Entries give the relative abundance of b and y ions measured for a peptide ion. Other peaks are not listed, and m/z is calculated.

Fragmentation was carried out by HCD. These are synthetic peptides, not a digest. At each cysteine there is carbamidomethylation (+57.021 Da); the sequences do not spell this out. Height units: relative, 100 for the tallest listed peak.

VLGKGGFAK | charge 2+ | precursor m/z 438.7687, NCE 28
productMz=147.113 | relInt=12 | assignment=y1
productMz=213.160 | relInt=14 | assignment=b2
productMz=218.150 | relInt=2 | assignment=y2
productMz=270.181 | relInt=2 | assignment=b3
productMz=304.182 | relInt=2 | assignment=y6++
productMz=332.692 | relInt=14 | assignment=y7++
productMz=365.218 | relInt=1 | assignment=y3
productMz=389.235 | relInt=46 | assignment=y8++
productMz=398.276 | relInt=1 | assignment=b4
productMz=422.240 | relInt=2 | assignment=y4
productMz=479.261 | relInt=18 | assignment=y5
productMz=607.356 | relInt=6 | assignment=y6
productMz=659.388 | relInt=2 | assignment=b7
productMz=664.378 | relInt=100 | assignment=y7
productMz=730.425 | relInt=3 | assignment=b8
productMz=777.462 | relInt=22 | assignment=y8

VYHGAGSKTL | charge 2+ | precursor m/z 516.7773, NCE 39
productMz=132.102 | relInt=43 | assignment=y1
productMz=233.150 | relInt=100 | assignment=y2
productMz=385.711 | relInt=53 | assignment=y8++
productMz=400.198 | relInt=90 | assignment=b3
productMz=528.257 | relInt=19 | assignment=b5
productMz=633.357 | relInt=52 | assignment=y7
productMz=672.310 | relInt=31 | assignment=b7
productMz=770.416 | relInt=43 | assignment=y8

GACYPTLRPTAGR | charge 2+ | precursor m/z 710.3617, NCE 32
productMz=175.119 | relInt=39 | assignment=y1
productMz=232.140 | relInt=5 | assignment=y2
productMz=289.096 | relInt=100 | assignment=b3
productMz=303.178 | relInt=5 | assignment=y3
productMz=385.735 | relInt=5 | assignment=y7++
productMz=452.160 | relInt=5 | assignment=b4
productMz=484.785 | relInt=22 | assignment=y9++
productMz=501.278 | relInt=49 | assignment=y5
productMz=566.317 | relInt=17 | assignment=y10++
productMz=646.332 | relInt=18 | assignment=y11++
productMz=681.851 | relInt=11 | assignment=y12++
productMz=919.445 | relInt=19 | assignment=b8
productMz=968.564 | relInt=13 | assignment=y9
productMz=1245.604 | relInt=18 | assignment=b12

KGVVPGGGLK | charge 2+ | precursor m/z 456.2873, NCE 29
productMz=147.113 | relInt=12 | assignment=y1
productMz=186.124 | relInt=4 | assignment=b2
productMz=260.197 | relInt=2 | assignment=y2
productMz=264.661 | relInt=1 | assignment=y6++
productMz=285.192 | relInt=9 | assignment=b3
productMz=298.182 | relInt=1 | assignment=b7++
productMz=314.195 | relInt=1 | assignment=y7++
productMz=317.218 | relInt=2 | assignment=y3
productMz=326.692 | relInt=1 | assignment=b8++
productMz=374.240 | relInt=2 | assignment=y4
productMz=384.261 | relInt=23 | assignment=b4
productMz=431.261 | relInt=4 | assignment=y5
productMz=528.314 | relInt=100 | assignment=y6
productMz=595.356 | relInt=1 | assignment=b7
productMz=627.382 | relInt=24 | assignment=y7
productMz=652.378 | relInt=8 | assignment=b8
productMz=726.451 | relInt=12 | assignment=y8
productMz=765.462 | relInt=11 | assignment=b9
productMz=783.472 | relInt=68 | assignment=y9

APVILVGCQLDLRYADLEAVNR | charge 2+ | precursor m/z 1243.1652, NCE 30
productMz=169.097 | relInt=2 | assignment=b2
productMz=175.119 | relInt=18 | assignment=y1
productMz=268.166 | relInt=12 | assignment=b3
productMz=289.162 | relInt=2 | assignment=y2
productMz=381.250 | relInt=18 | assignment=b4
productMz=459.267 | relInt=29 | assignment=y4
productMz=494.334 | relInt=18 | assignment=b5
productMz=588.310 | relInt=3 | assignment=y5
productMz=593.402 | relInt=15 | assignment=b6
productMz=660.357 | relInt=24 | assignment=y11++
productMz=701.394 | relInt=100 | assignment=y6
productMz=810.454 | relInt=2 | assignment=b8
productMz=816.421 | relInt=2 | assignment=y7
productMz=938.513 | relInt=3 | assignment=b9
productMz=946.968 | relInt=2 | assignment=y16++
productMz=1050.521 | relInt=3 | assignment=y9
productMz=1053.044 | relInt=3 | assignment=y18++
productMz=1159.120 | relInt=3 | assignment=y20++
productMz=1166.624 | relInt=22 | assignment=b11
productMz=1319.707 | relInt=41 | assignment=y11
productMz=1784.936 | relInt=17 | assignment=b16

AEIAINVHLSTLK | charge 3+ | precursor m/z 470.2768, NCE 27
productMz=147.113 | relInt=10 | assignment=y1
productMz=201.087 | relInt=66 | assignment=b2
productMz=260.197 | relInt=4 | assignment=y2
productMz=314.171 | relInt=8 | assignment=b3
productMz=349.713 | relInt=5 | assignment=y6++
productMz=361.245 | relInt=3 | assignment=y3
productMz=385.208 | relInt=3 | assignment=b4
productMz=399.248 | relInt=3 | assignment=y7++
productMz=448.277 | relInt=10 | assignment=y4
productMz=456.269 | relInt=34 | assignment=y8++
productMz=512.811 | relInt=62 | assignment=y9++
productMz=548.330 | relInt=100 | assignment=y10++
productMz=561.361 | relInt=11 | assignment=y5
productMz=604.872 | relInt=87 | assignment=y11++
productMz=669.393 | relInt=6 | assignment=y12++
productMz=698.420 | relInt=33 | assignment=y6
productMz=797.488 | relInt=14 | assignment=y7
productMz=911.531 | relInt=39 | assignment=y8
productMz=1024.615 | relInt=13 | assignment=y9
productMz=1095.652 | relInt=7 | assignment=y10

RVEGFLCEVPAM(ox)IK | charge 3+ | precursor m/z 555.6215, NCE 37
productMz=147.113 | relInt=8 | assignment=y1
productMz=260.197 | relInt=8 | assignment=y2
productMz=288.165 | relInt=22 | assignment=y5++
productMz=295.158 | relInt=1 | assignment=b5++
productMz=337.699 | relInt=1 | assignment=y6++
productMz=351.700 | relInt=3 | assignment=b6++
productMz=385.219 | relInt=11 | assignment=b3
productMz=402.220 | relInt=1 | assignment=y7++
productMz=407.232 | relInt=13 | assignment=y3
productMz=431.716 | relInt=1 | assignment=b7++
productMz=442.241 | relInt=23 | assignment=b4
productMz=478.269 | relInt=13 | assignment=y4
productMz=482.236 | relInt=1 | assignment=y8++
productMz=575.322 | relInt=100 | assignment=y5
productMz=589.309 | relInt=91 | assignment=b5
productMz=674.391 | relInt=55 | assignment=y6
productMz=702.393 | relInt=56 | assignment=b6
productMz=803.433 | relInt=5 | assignment=y7
productMz=862.424 | relInt=16 | assignment=b7
productMz=963.464 | relInt=34 | assignment=y8
productMz=991.467 | relInt=38 | assignment=b8
productMz=1090.535 | relInt=1 | assignment=b9

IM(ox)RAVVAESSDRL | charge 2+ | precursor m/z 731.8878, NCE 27
productMz=288.203 | relInt=36 | assignment=y2
productMz=417.228 | relInt=6 | assignment=b3
productMz=577.294 | relInt=20 | assignment=y5
productMz=587.333 | relInt=2 | assignment=b5
productMz=601.828 | relInt=4 | assignment=y11++
productMz=666.340 | relInt=14 | assignment=b12++
productMz=675.346 | relInt=100 | assignment=y12++
productMz=706.337 | relInt=2 | assignment=y6
productMz=777.374 | relInt=7 | assignment=y7
productMz=876.442 | relInt=7 | assignment=y8
productMz=886.482 | relInt=12 | assignment=b8
productMz=975.511 | relInt=4 | assignment=y9
productMz=1046.548 | relInt=11 | assignment=y10
productMz=1175.573 | relInt=15 | assignment=b11

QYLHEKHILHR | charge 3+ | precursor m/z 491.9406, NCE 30
productMz=175.119 | relInt=47 | assignment=y1
productMz=312.178 | relInt=25 | assignment=y2
productMz=338.206 | relInt=88 | assignment=y5++
productMz=402.254 | relInt=24 | assignment=y6++
productMz=425.262 | relInt=100 | assignment=y3
productMz=535.304 | relInt=74 | assignment=y8++
productMz=538.346 | relInt=72 | assignment=y4
productMz=591.846 | relInt=56 | assignment=y9++
productMz=671.315 | relInt=8 | assignment=b5
productMz=673.378 | relInt=7 | assignment=y10++
productMz=675.405 | relInt=43 | assignment=y5
productMz=803.500 | relInt=9 | assignment=y6

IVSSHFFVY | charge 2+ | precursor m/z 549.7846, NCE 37
productMz=182.081 | relInt=100 | assignment=y1
productMz=213.160 | relInt=32 | assignment=b2
productMz=262.645 | relInt=3 | assignment=b5++
productMz=281.150 | relInt=17 | assignment=y2
productMz=300.192 | relInt=2 | assignment=b3
productMz=336.179 | relInt=8 | assignment=b6++
productMz=524.283 | relInt=35 | assignment=b5
productMz=671.351 | relInt=64 | assignment=b6
productMz=712.345 | relInt=5 | assignment=y5
productMz=818.420 | relInt=33 | assignment=b7
productMz=886.409 | relInt=5 | assignment=y7
productMz=917.488 | relInt=3 | assignment=b8
productMz=985.478 | relInt=3 | assignment=y8

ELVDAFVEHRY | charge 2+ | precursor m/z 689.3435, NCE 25
productMz=182.081 | relInt=2 | assignment=y1
productMz=243.134 | relInt=69 | assignment=b2
productMz=338.182 | relInt=16 | assignment=y2
productMz=342.202 | relInt=11 | assignment=b3
productMz=352.180 | relInt=1 | assignment=y5++
productMz=425.714 | relInt=5 | assignment=y6++
productMz=457.229 | relInt=13 | assignment=b4
productMz=461.233 | relInt=23 | assignment=y7++
productMz=475.241 | relInt=39 | assignment=y3
productMz=518.746 | relInt=30 | assignment=y8++
productMz=528.266 | relInt=13 | assignment=b5
productMz=568.280 | relInt=65 | assignment=y9++
productMz=598.807 | relInt=23 | assignment=b10++
productMz=604.284 | relInt=57 | assignment=y4
productMz=624.822 | relInt=17 | assignment=y10++
productMz=675.335 | relInt=14 | assignment=b6
productMz=703.352 | relInt=62 | assignment=y5
productMz=774.403 | relInt=5 | assignment=b7
productMz=850.421 | relInt=72 | assignment=y6
productMz=903.446 | relInt=3 | assignment=b8
productMz=921.458 | relInt=53 | assignment=y7
productMz=1036.485 | relInt=100 | assignment=y8
productMz=1040.505 | relInt=5 | assignment=b9
productMz=1135.553 | relInt=48 | assignment=y9

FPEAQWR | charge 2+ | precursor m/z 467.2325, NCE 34
productMz=175.119 | relInt=17 | assignment=y1
productMz=245.128 | relInt=8 | assignment=b2
productMz=345.172 | relInt=1 | assignment=y5++
productMz=361.198 | relInt=9 | assignment=y2
productMz=374.171 | relInt=4 | assignment=b3
productMz=393.698 | relInt=90 | assignment=y6++
productMz=489.257 | relInt=12 | assignment=y3
productMz=560.294 | relInt=83 | assignment=y4
productMz=689.337 | relInt=100 | assignment=y5
productMz=786.389 | relInt=45 | assignment=y6